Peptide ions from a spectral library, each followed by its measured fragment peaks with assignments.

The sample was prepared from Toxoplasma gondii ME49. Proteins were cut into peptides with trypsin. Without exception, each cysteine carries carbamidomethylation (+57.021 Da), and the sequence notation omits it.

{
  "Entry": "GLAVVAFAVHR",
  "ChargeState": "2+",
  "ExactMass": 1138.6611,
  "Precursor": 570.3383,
  "peakList": [
  {"mz": 157.1069, "int": 17, "ion": "y1-H2O"},
  {"mz": 171.1197, "int": 38},
  {"mz": 173.1028, "int": 17},
  {"mz": 175.1190, "int": 24, "ion": "y1"},
  {"mz": 185.1142, "int": 12},
  {"mz": 197.1280, "int": 10},
  {"mz": 199.1624, "int": 23},
  {"mz": 201.0936, "int": 41},
  {"mz": 211.1299, "int": 11},
  {"mz": 225.1131, "int": 20},
  {"mz": 227.1477, "int": 13},
  {"mz": 233.1512, "int": 11},
  {"mz": 242.1489, "int": 74, "ion": "b3"},
  {"mz": 243.1203, "int": 13},
  {"mz": 251.1231, "int": 12},
  {"mz": 283.1471, "int": 13},
  {"mz": 296.1816, "int": 12},
  {"mz": 311.1707, "int": 12},
  {"mz": 312.1770, "int": 16, "ion": "y2"},
  {"mz": 313.2164, "int": 23},
  {"mz": 314.1735, "int": 25},
  {"mz": 341.2114, "int": 40},
  {"mz": 350.7527, "int": 13},
  {"mz": 369.2227, "int": 10},
  {"mz": 372.1946, "int": 10},
  {"mz": 400.2310, "int": 10, "ion": "y7^2"},
  {"mz": 411.2414, "int": 15, "ion": "y3"},
  {"mz": 440.2481, "int": 10},
  {"mz": 442.2968, "int": 10},
  {"mz": 449.7738, "int": 17},
  {"mz": 456.7008, "int": 10},
  {"mz": 459.1935, "int": 13},
  {"mz": 464.5780, "int": 10},
  {"mz": 467.1859, "int": 10},
  {"mz": 468.2325, "int": 10},
  {"mz": 472.7480, "int": 10},
  {"mz": 476.7520, "int": 10},
  {"mz": 479.2935, "int": 10},
  {"mz": 480.1781, "int": 10},
  {"mz": 482.2990, "int": 27},
  {"mz": 483.3111, "int": 10},
  {"mz": 485.2707, "int": 24},
  {"mz": 486.2847, "int": 23},
  {"mz": 488.1240, "int": 9},
  {"mz": 489.7253, "int": 14},
  {"mz": 491.6587, "int": 13},
  {"mz": 496.2346, "int": 15},
  {"mz": 497.4218, "int": 12},
  {"mz": 498.2870, "int": 10},
  {"mz": 506.1435, "int": 11},
  {"mz": 511.3527, "int": 13},
  {"mz": 512.2639, "int": 18},
  {"mz": 513.1465, "int": 12},
  {"mz": 514.1260, "int": 10},
  {"mz": 516.2428, "int": 14},
  {"mz": 517.2830, "int": 11},
  {"mz": 519.1729, "int": 9},
  {"mz": 520.6395, "int": 11},
  {"mz": 521.3372, "int": 13},
  {"mz": 533.2021, "int": 14},
  {"mz": 535.2746, "int": 11},
  {"mz": 537.2610, "int": 12},
  {"mz": 539.3384, "int": 13},
  {"mz": 552.2697, "int": 15},
  {"mz": 553.3000, "int": 10},
  {"mz": 561.2487, "int": 11},
  {"mz": 596.3380, "int": 11},
  {"mz": 597.3240, "int": 10},
  {"mz": 608.2880, "int": 43},
  {"mz": 609.3000, "int": 23},
  {"mz": 619.2049, "int": 9},
  {"mz": 629.3520, "int": 39, "ion": "y5"},
  {"mz": 629.8791, "int": 10},
  {"mz": 636.0590, "int": 10},
  {"mz": 636.3758, "int": 13},
  {"mz": 648.2970, "int": 10},
  {"mz": 670.3480, "int": 10},
  {"mz": 680.2690, "int": 12},
  {"mz": 687.3530, "int": 10},
  {"mz": 696.2299, "int": 10},
  {"mz": 700.3890, "int": 94, "ion": "y6"},
  {"mz": 706.2878, "int": 20},
  {"mz": 709.0020, "int": 10},
  {"mz": 713.4302, "int": 49},
  {"mz": 714.3963, "int": 10},
  {"mz": 719.3820, "int": 12},
  {"mz": 721.3468, "int": 15},
  {"mz": 732.3049, "int": 11},
  {"mz": 734.2734, "int": 10},
  {"mz": 749.3687, "int": 11},
  {"mz": 779.8713, "int": 13},
  {"mz": 799.4580, "int": 100, "ion": "y7"},
  {"mz": 800.4304, "int": 14},
  {"mz": 826.5050, "int": 27},
  {"mz": 862.4731, "int": 11},
  {"mz": 878.4100, "int": 10},
  {"mz": 898.5248, "int": 32, "ion": "y8"},
  {"mz": 921.4481, "int": 12},
  {"mz": 939.5731, "int": 18},
  {"mz": 969.5472, "int": 19}
]
}
Certainty: 99%

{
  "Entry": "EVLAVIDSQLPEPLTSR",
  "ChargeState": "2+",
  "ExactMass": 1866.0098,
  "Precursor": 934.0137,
  "peakList": [
  {"mz": 175.1190, "int": 6, "ion": "y1"},
  {"mz": 187.0860, "int": 5},
  {"mz": 189.0960, "int": 5},
  {"mz": 199.1800, "int": 4},
  {"mz": 201.1230, "int": 5, "ion": "a2"},
  {"mz": 229.1180, "int": 17, "ion": "b2"},
  {"mz": 284.1960, "int": 7, "ion": "int(VLA)"},
  {"mz": 312.1920, "int": 6, "ion": "int(PLT)"},
  {"mz": 324.1910, "int": 15, "ion": "b3-H2O"},
  {"mz": 342.2020, "int": 18, "ion": "b3"},
  {"mz": 363.1980, "int": 9, "ion": "y3"},
  {"mz": 385.2440, "int": 4, "ion": "a4"},
  {"mz": 395.2290, "int": 9, "ion": "b4-H2O"},
  {"mz": 399.2240, "int": 7, "ion": "int(AVID)"},
  {"mz": 413.2400, "int": 35, "ion": "b4"},
  {"mz": 474.7410, "int": 4},
  {"mz": 484.3130, "int": 6, "ion": "a5"},
  {"mz": 494.2970, "int": 10, "ion": "b5-H2O"},
  {"mz": 512.3090, "int": 25, "ion": "b5"},
  {"mz": 558.7570, "int": 5},
  {"mz": 573.3360, "int": 17, "ion": "y5"},
  {"mz": 607.3820, "int": 4, "ion": "b6-H2O"},
  {"mz": 614.5260, "int": 5},
  {"mz": 625.3930, "int": 5, "ion": "b6"},
  {"mz": 694.3400, "int": 4},
  {"mz": 701.5400, "int": 5},
  {"mz": 710.4510, "int": 6},
  {"mz": 712.4090, "int": 4},
  {"mz": 715.0050, "int": 4},
  {"mz": 727.3990, "int": 4},
  {"mz": 728.5410, "int": 4},
  {"mz": 739.3780, "int": 4},
  {"mz": 740.4210, "int": 5, "ion": "b7"},
  {"mz": 740.8070, "int": 6},
  {"mz": 744.4130, "int": 4},
  {"mz": 744.9830, "int": 4},
  {"mz": 768.3850, "int": 5},
  {"mz": 776.6890, "int": 5},
  {"mz": 781.9350, "int": 5},
  {"mz": 785.2330, "int": 4},
  {"mz": 785.5000, "int": 4},
  {"mz": 785.6290, "int": 5},
  {"mz": 799.4310, "int": 100, "ion": "y7"},
  {"mz": 800.2510, "int": 4},
  {"mz": 801.2490, "int": 5},
  {"mz": 803.4690, "int": 4},
  {"mz": 814.8510, "int": 4},
  {"mz": 817.2350, "int": 5},
  {"mz": 818.2110, "int": 5},
  {"mz": 827.4620, "int": 6},
  {"mz": 834.8730, "int": 4},
  {"mz": 834.9500, "int": 5},
  {"mz": 842.7010, "int": 5},
  {"mz": 843.6070, "int": 4},
  {"mz": 847.8320, "int": 5},
  {"mz": 851.4320, "int": 7},
  {"mz": 858.9800, "int": 6},
  {"mz": 862.2450, "int": 5},
  {"mz": 868.4200, "int": 4},
  {"mz": 872.0960, "int": 4},
  {"mz": 877.7620, "int": 4},
  {"mz": 883.3380, "int": 7},
  {"mz": 883.8750, "int": 4},
  {"mz": 912.5160, "int": 22, "ion": "y8"},
  {"mz": 914.4550, "int": 4},
  {"mz": 916.0340, "int": 4},
  {"mz": 924.9350, "int": 9},
  {"mz": 948.3710, "int": 4},
  {"mz": 955.5110, "int": 7, "ion": "b9"},
  {"mz": 963.3640, "int": 5},
  {"mz": 971.4840, "int": 7},
  {"mz": 983.8810, "int": 4},
  {"mz": 987.0090, "int": 4},
  {"mz": 994.9300, "int": 5},
  {"mz": 996.4520, "int": 4},
  {"mz": 1012.5250, "int": 6},
  {"mz": 1023.5470, "int": 4, "ion": "y9-NH3"},
  {"mz": 1033.4969, "int": 5},
  {"mz": 1034.7061, "int": 5},
  {"mz": 1038.5120, "int": 5},
  {"mz": 1040.5730, "int": 8, "ion": "y9"},
  {"mz": 1040.8140, "int": 4},
  {"mz": 1050.5840, "int": 6, "ion": "b10-H2O"},
  {"mz": 1068.5909, "int": 6, "ion": "b10"},
  {"mz": 1083.2020, "int": 5},
  {"mz": 1127.6060, "int": 18, "ion": "y10"},
  {"mz": 1144.5210, "int": 4},
  {"mz": 1153.8630, "int": 4},
  {"mz": 1155.6700, "int": 5},
  {"mz": 1174.8750, "int": 5},
  {"mz": 1195.4570, "int": 6},
  {"mz": 1231.3831, "int": 5},
  {"mz": 1242.6331, "int": 49, "ion": "y11"},
  {"mz": 1266.6390, "int": 6},
  {"mz": 1315.5610, "int": 4},
  {"mz": 1324.6700, "int": 4},
  {"mz": 1355.7209, "int": 50, "ion": "y12"},
  {"mz": 1369.6930, "int": 5},
  {"mz": 1454.7920, "int": 19, "ion": "y13"},
  {"mz": 1525.8250, "int": 17, "ion": "y14"}
]
}
Certainty: 99%

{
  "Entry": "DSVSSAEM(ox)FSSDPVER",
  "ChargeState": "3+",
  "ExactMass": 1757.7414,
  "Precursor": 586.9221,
  "peakList": [
  {"mz": 157.0633, "int": 5},
  {"mz": 159.0982, "int": 10},
  {"mz": 175.0907, "int": 44},
  {"mz": 185.0782, "int": 11},
  {"mz": 187.1072, "int": 10, "ion": "int(SV)"},
  {"mz": 201.1057, "int": 9},
  {"mz": 203.0679, "int": 29, "ion": "b2"},
  {"mz": 228.0995, "int": 10},
  {"mz": 246.1272, "int": 5},
  {"mz": 250.6450, "int": 15, "ion": "y4^2"},
  {"mz": 256.1269, "int": 10},
  {"mz": 259.0740, "int": 7, "ion": "int(EM(ox)-H2O)"},
  {"mz": 267.1218, "int": 6},
  {"mz": 270.1285, "int": 7},
  {"mz": 274.1443, "int": 6},
  {"mz": 277.0862, "int": 11, "ion": "int(EM(ox))"},
  {"mz": 283.1440, "int": 6},
  {"mz": 284.1240, "int": 37, "ion": "b3-H2O"},
  {"mz": 288.1251, "int": 8},
  {"mz": 295.1110, "int": 7, "ion": "int(M(ox)F)"},
  {"mz": 302.1350, "int": 10, "ion": "b3"},
  {"mz": 304.1588, "int": 9, "ion": "y2"},
  {"mz": 331.2200, "int": 7},
  {"mz": 348.1231, "int": 11, "ion": "int(AEM(ox))"},
  {"mz": 371.1588, "int": 10, "ion": "b4-H2O"},
  {"mz": 375.1510, "int": 9, "ion": "int(SSAE)"},
  {"mz": 378.6639, "int": 6},
  {"mz": 382.1669, "int": 7},
  {"mz": 387.1932, "int": 6},
  {"mz": 389.1685, "int": 8, "ion": "b4"},
  {"mz": 403.2023, "int": 6},
  {"mz": 412.1714, "int": 5},
  {"mz": 417.1342, "int": 6},
  {"mz": 435.1790, "int": 9},
  {"mz": 458.2006, "int": 5},
  {"mz": 468.7972, "int": 5},
  {"mz": 486.1550, "int": 9},
  {"mz": 493.1830, "int": 8},
  {"mz": 500.2822, "int": 100, "ion": "y4"},
  {"mz": 501.2592, "int": 7},
  {"mz": 502.3576, "int": 6},
  {"mz": 502.8178, "int": 6},
  {"mz": 503.2548, "int": 6},
  {"mz": 504.1987, "int": 6},
  {"mz": 505.4541, "int": 7},
  {"mz": 510.2051, "int": 9},
  {"mz": 511.2157, "int": 7},
  {"mz": 512.0551, "int": 5},
  {"mz": 514.7908, "int": 6},
  {"mz": 522.2284, "int": 19},
  {"mz": 522.7538, "int": 6},
  {"mz": 524.7578, "int": 5},
  {"mz": 528.7704, "int": 5},
  {"mz": 529.1848, "int": 9},
  {"mz": 532.7487, "int": 6},
  {"mz": 537.3654, "int": 6},
  {"mz": 539.4244, "int": 5},
  {"mz": 542.2440, "int": 8, "ion": "y9^2"},
  {"mz": 544.2356, "int": 7},
  {"mz": 546.1588, "int": 5},
  {"mz": 547.2873, "int": 11},
  {"mz": 548.1426, "int": 6},
  {"mz": 550.2394, "int": 5},
  {"mz": 550.8164, "int": 6},
  {"mz": 554.7682, "int": 7},
  {"mz": 555.7579, "int": 8},
  {"mz": 560.2054, "int": 5},
  {"mz": 564.8235, "int": 5},
  {"mz": 566.2612, "int": 5},
  {"mz": 568.7552, "int": 14},
  {"mz": 569.0516, "int": 6},
  {"mz": 572.2509, "int": 8},
  {"mz": 577.7949, "int": 13},
  {"mz": 578.3111, "int": 14},
  {"mz": 605.2369, "int": 7},
  {"mz": 615.3037, "int": 25, "ion": "y5"},
  {"mz": 624.7819, "int": 6},
  {"mz": 631.6121, "int": 6},
  {"mz": 651.2073, "int": 8},
  {"mz": 663.9035, "int": 5},
  {"mz": 669.2607, "int": 8},
  {"mz": 684.3320, "int": 5, "ion": "y6-H2O"},
  {"mz": 697.3224, "int": 19},
  {"mz": 702.3420, "int": 62, "ion": "y6"},
  {"mz": 703.3348, "int": 6},
  {"mz": 711.3182, "int": 10},
  {"mz": 720.3090, "int": 10, "ion": "y13-H2O^2"},
  {"mz": 729.3345, "int": 16},
  {"mz": 735.3720, "int": 5},
  {"mz": 753.3488, "int": 12},
  {"mz": 756.3315, "int": 13},
  {"mz": 771.3752, "int": 6},
  {"mz": 773.3910, "int": 7},
  {"mz": 789.3748, "int": 54, "ion": "y7"},
  {"mz": 805.3030, "int": 7, "ion": "b8-H2O"},
  {"mz": 823.3140, "int": 7, "ion": "b8"},
  {"mz": 863.4295, "int": 9},
  {"mz": 936.4430, "int": 65, "ion": "y8"},
  {"mz": 1019.4646, "int": 5},
  {"mz": 1083.4780, "int": 12, "ion": "y9"}
]
}
Certainty: 99%

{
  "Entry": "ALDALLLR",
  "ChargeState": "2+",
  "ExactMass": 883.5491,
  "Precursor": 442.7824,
  "peakList": [
  {"mz": 157.1340, "int": 57, "ion": "a2"},
  {"mz": 159.0910, "int": 3},
  {"mz": 175.1190, "int": 9, "ion": "y1"},
  {"mz": 185.1280, "int": 16, "ion": "b2"},
  {"mz": 187.0710, "int": 1, "ion": "int(DA)"},
  {"mz": 197.1280, "int": 1},
  {"mz": 199.1810, "int": 3},
  {"mz": 228.1780, "int": 1},
  {"mz": 229.1180, "int": 4, "ion": "int(LD)"},
  {"mz": 242.1560, "int": 2},
  {"mz": 258.1090, "int": 1},
  {"mz": 272.1720, "int": 2},
  {"mz": 278.6360, "int": 1},
  {"mz": 288.2030, "int": 5, "ion": "y2"},
  {"mz": 298.1870, "int": 1},
  {"mz": 300.1560, "int": 14, "ion": "b3"},
  {"mz": 302.1840, "int": 1},
  {"mz": 307.6730, "int": 1},
  {"mz": 311.6580, "int": 2},
  {"mz": 323.1460, "int": 1},
  {"mz": 328.1510, "int": 1},
  {"mz": 329.6990, "int": 1},
  {"mz": 335.6940, "int": 1},
  {"mz": 343.1980, "int": 2, "ion": "a4"},
  {"mz": 346.1020, "int": 1},
  {"mz": 349.7220, "int": 1},
  {"mz": 359.2170, "int": 1},
  {"mz": 360.8450, "int": 1},
  {"mz": 366.8450, "int": 3},
  {"mz": 367.2350, "int": 1},
  {"mz": 371.1930, "int": 6, "ion": "b4"},
  {"mz": 374.3750, "int": 1},
  {"mz": 377.3940, "int": 1},
  {"mz": 378.7950, "int": 2},
  {"mz": 379.8700, "int": 1},
  {"mz": 383.1240, "int": 1},
  {"mz": 383.2170, "int": 1},
  {"mz": 383.9130, "int": 1},
  {"mz": 384.8110, "int": 1},
  {"mz": 384.8770, "int": 1},
  {"mz": 385.7440, "int": 1},
  {"mz": 399.1790, "int": 1},
  {"mz": 401.2870, "int": 15, "ion": "y3"},
  {"mz": 401.8330, "int": 3},
  {"mz": 402.8110, "int": 2},
  {"mz": 406.1930, "int": 1},
  {"mz": 406.8160, "int": 8},
  {"mz": 407.2640, "int": 3, "ion": "y7^2"},
  {"mz": 409.5300, "int": 1},
  {"mz": 410.7750, "int": 3},
  {"mz": 412.2550, "int": 1},
  {"mz": 413.2390, "int": 2, "ion": "int(LDAL)"},
  {"mz": 413.2950, "int": 2},
  {"mz": 414.7790, "int": 3},
  {"mz": 414.8740, "int": 3},
  {"mz": 415.1840, "int": 2},
  {"mz": 415.7690, "int": 1},
  {"mz": 415.8120, "int": 1},
  {"mz": 416.1330, "int": 1},
  {"mz": 419.3900, "int": 1},
  {"mz": 420.2380, "int": 2},
  {"mz": 422.8380, "int": 1},
  {"mz": 423.2250, "int": 1},
  {"mz": 423.8090, "int": 2},
  {"mz": 424.6960, "int": 2},
  {"mz": 424.8310, "int": 14},
  {"mz": 425.2990, "int": 2},
  {"mz": 430.7980, "int": 2},
  {"mz": 430.8330, "int": 1},
  {"mz": 433.7370, "int": 2},
  {"mz": 433.7960, "int": 3},
  {"mz": 448.7640, "int": 1},
  {"mz": 451.8250, "int": 1},
  {"mz": 453.7610, "int": 1},
  {"mz": 456.2820, "int": 2, "ion": "a5"},
  {"mz": 460.8100, "int": 1},
  {"mz": 474.1840, "int": 1},
  {"mz": 474.2730, "int": 2},
  {"mz": 475.0810, "int": 3},
  {"mz": 476.2610, "int": 1},
  {"mz": 476.8060, "int": 1},
  {"mz": 484.2800, "int": 1, "ion": "b5"},
  {"mz": 484.7630, "int": 1},
  {"mz": 506.7740, "int": 1},
  {"mz": 514.3710, "int": 16, "ion": "y4"},
  {"mz": 532.7870, "int": 1},
  {"mz": 559.1230, "int": 1},
  {"mz": 566.6280, "int": 1},
  {"mz": 568.2300, "int": 2},
  {"mz": 585.4080, "int": 25, "ion": "y5"},
  {"mz": 591.2890, "int": 5},
  {"mz": 595.7160, "int": 1},
  {"mz": 622.3110, "int": 1},
  {"mz": 682.4250, "int": 2, "ion": "y6-H2O"},
  {"mz": 683.4080, "int": 2, "ion": "y6-NH3"},
  {"mz": 700.4350, "int": 100, "ion": "y6"},
  {"mz": 704.3710, "int": 2},
  {"mz": 710.3950, "int": 3},
  {"mz": 813.5200, "int": 3, "ion": "y7"},
  {"mz": 867.4010, "int": 1}
]
}
Certainty: 99%

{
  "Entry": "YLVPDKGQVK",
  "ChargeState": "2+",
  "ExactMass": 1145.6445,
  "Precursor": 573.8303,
  "peakList": [
  {"mz": 147.1130, "int": 4, "ion": "y1"},
  {"mz": 175.1190, "int": 1},
  {"mz": 185.1650, "int": 1},
  {"mz": 246.1810, "int": 1, "ion": "y2"},
  {"mz": 249.1600, "int": 32, "ion": "a2"},
  {"mz": 277.1550, "int": 70, "ion": "b2"},
  {"mz": 331.2010, "int": 2},
  {"mz": 341.1820, "int": 2, "ion": "int(PDK)"},
  {"mz": 376.2230, "int": 10, "ion": "b3"},
  {"mz": 377.2160, "int": 2, "ion": "y7-H2O^2"},
  {"mz": 386.2210, "int": 25, "ion": "y7^2"},
  {"mz": 431.2610, "int": 4, "ion": "y4"},
  {"mz": 435.7560, "int": 22, "ion": "y8^2"},
  {"mz": 492.2980, "int": 2, "ion": "y9^2"},
  {"mz": 526.2620, "int": 3, "ion": "int(PDKGQ)"},
  {"mz": 559.3570, "int": 12, "ion": "y5"},
  {"mz": 597.3360, "int": 1},
  {"mz": 625.3300, "int": 9, "ion": "int(PDKGQV)"},
  {"mz": 643.3410, "int": 2},
  {"mz": 674.3840, "int": 3, "ion": "y6"},
  {"mz": 724.3990, "int": 2},
  {"mz": 753.4250, "int": 4, "ion": "y7-H2O"},
  {"mz": 754.4090, "int": 2, "ion": "y7-NH3"},
  {"mz": 771.4370, "int": 100, "ion": "y7"},
  {"mz": 852.4940, "int": 1, "ion": "y8-H2O"},
  {"mz": 858.3610, "int": 2},
  {"mz": 870.5050, "int": 23, "ion": "y8"},
  {"mz": 901.4780, "int": 2, "ion": "b8"},
  {"mz": 929.3970, "int": 1},
  {"mz": 983.5880, "int": 2, "ion": "y9"},
  {"mz": 1000.5460, "int": 2, "ion": "b9"}
]
}
Certainty: 99%

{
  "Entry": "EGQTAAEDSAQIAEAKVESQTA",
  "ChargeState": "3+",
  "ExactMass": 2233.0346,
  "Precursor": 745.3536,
  "peakList": [
  {"mz": 173.1044, "int": 34},
  {"mz": 185.1095, "int": 16},
  {"mz": 186.0929, "int": 13},
  {"mz": 191.1030, "int": 100, "ion": "y2"},
  {"mz": 200.1161, "int": 17},
  {"mz": 201.0946, "int": 22},
  {"mz": 212.1118, "int": 12},
  {"mz": 216.0980, "int": 20, "ion": "int(SQ)"},
  {"mz": 230.1140, "int": 14, "ion": "int(QT)"},
  {"mz": 284.1225, "int": 16},
  {"mz": 287.1350, "int": 14, "ion": "a3"},
  {"mz": 297.1199, "int": 43, "ion": "b3-H2O"},
  {"mz": 315.1300, "int": 27, "ion": "b3"},
  {"mz": 341.1612, "int": 12},
  {"mz": 370.1794, "int": 13},
  {"mz": 380.1573, "int": 34},
  {"mz": 382.1503, "int": 18},
  {"mz": 384.1887, "int": 13},
  {"mz": 388.1820, "int": 16, "ion": "y4-H2O"},
  {"mz": 398.1670, "int": 32, "ion": "b4-H2O"},
  {"mz": 416.1770, "int": 13, "ion": "b4"},
  {"mz": 428.2251, "int": 21},
  {"mz": 444.2236, "int": 13},
  {"mz": 451.1973, "int": 37},
  {"mz": 452.1770, "int": 14},
  {"mz": 469.2080, "int": 49, "ion": "b5-H2O"},
  {"mz": 471.6943, "int": 33},
  {"mz": 474.1927, "int": 12},
  {"mz": 487.2277, "int": 25},
  {"mz": 499.2743, "int": 21},
  {"mz": 513.2595, "int": 14},
  {"mz": 527.2185, "int": 14},
  {"mz": 539.3075, "int": 13},
  {"mz": 540.2476, "int": 30},
  {"mz": 558.2592, "int": 30},
  {"mz": 563.3175, "int": 20},
  {"mz": 602.2383, "int": 23},
  {"mz": 609.2500, "int": 13},
  {"mz": 616.3251, "int": 16},
  {"mz": 619.3041, "int": 16},
  {"mz": 628.3181, "int": 21},
  {"mz": 630.3384, "int": 27},
  {"mz": 635.8144, "int": 13},
  {"mz": 636.7888, "int": 13},
  {"mz": 643.3184, "int": 18},
  {"mz": 644.3012, "int": 40},
  {"mz": 653.3698, "int": 14},
  {"mz": 660.2332, "int": 13},
  {"mz": 667.3326, "int": 17},
  {"mz": 670.2900, "int": 17},
  {"mz": 672.3869, "int": 17},
  {"mz": 673.3466, "int": 23, "ion": "y13^2"},
  {"mz": 687.2940, "int": 15, "ion": "b7"},
  {"mz": 696.8442, "int": 15},
  {"mz": 697.3360, "int": 15},
  {"mz": 715.3270, "int": 25},
  {"mz": 717.3448, "int": 12},
  {"mz": 721.2067, "int": 13},
  {"mz": 727.3370, "int": 20},
  {"mz": 736.3784, "int": 22},
  {"mz": 762.3990, "int": 34, "ion": "y7"},
  {"mz": 772.3866, "int": 15},
  {"mz": 784.3241, "int": 17},
  {"mz": 786.3620, "int": 14},
  {"mz": 787.4339, "int": 22},
  {"mz": 788.4276, "int": 13},
  {"mz": 802.3220, "int": 14, "ion": "b8"},
  {"mz": 815.4250, "int": 16, "ion": "y8-H2O"},
  {"mz": 828.4440, "int": 12},
  {"mz": 829.8970, "int": 17, "ion": "y16-H2O^2"},
  {"mz": 833.4360, "int": 34, "ion": "y8"},
  {"mz": 843.4240, "int": 28},
  {"mz": 855.4255, "int": 17},
  {"mz": 856.4120, "int": 12},
  {"mz": 865.4140, "int": 19, "ion": "y17-H2O^2"},
  {"mz": 871.3549, "int": 24},
  {"mz": 889.3540, "int": 15, "ion": "b9"},
  {"mz": 894.4820, "int": 54},
  {"mz": 900.9350, "int": 12, "ion": "y18-H2O^2"},
  {"mz": 914.9502, "int": 20},
  {"mz": 926.4506, "int": 16},
  {"mz": 928.5212, "int": 13},
  {"mz": 942.3917, "int": 27},
  {"mz": 943.4340, "int": 13},
  {"mz": 944.4710, "int": 46, "ion": "y9-H2O"},
  {"mz": 960.3920, "int": 22, "ion": "b10"},
  {"mz": 962.4790, "int": 55, "ion": "y9"},
  {"mz": 977.4180, "int": 16},
  {"mz": 997.5602, "int": 28},
  {"mz": 998.5386, "int": 17},
  {"mz": 1013.5123, "int": 13},
  {"mz": 1015.5080, "int": 23, "ion": "y10-H2O"},
  {"mz": 1016.4910, "int": 21, "ion": "y10-NH3"},
  {"mz": 1033.5186, "int": 63, "ion": "y10"},
  {"mz": 1070.4329, "int": 21, "ion": "b11-H2O"},
  {"mz": 1071.4503, "int": 12},
  {"mz": 1088.4490, "int": 78, "ion": "b11"},
  {"mz": 1089.4357, "int": 17},
  {"mz": 1146.6000, "int": 28, "ion": "y11"},
  {"mz": 1201.5350, "int": 21, "ion": "b12"}
]
}
Certainty: 99%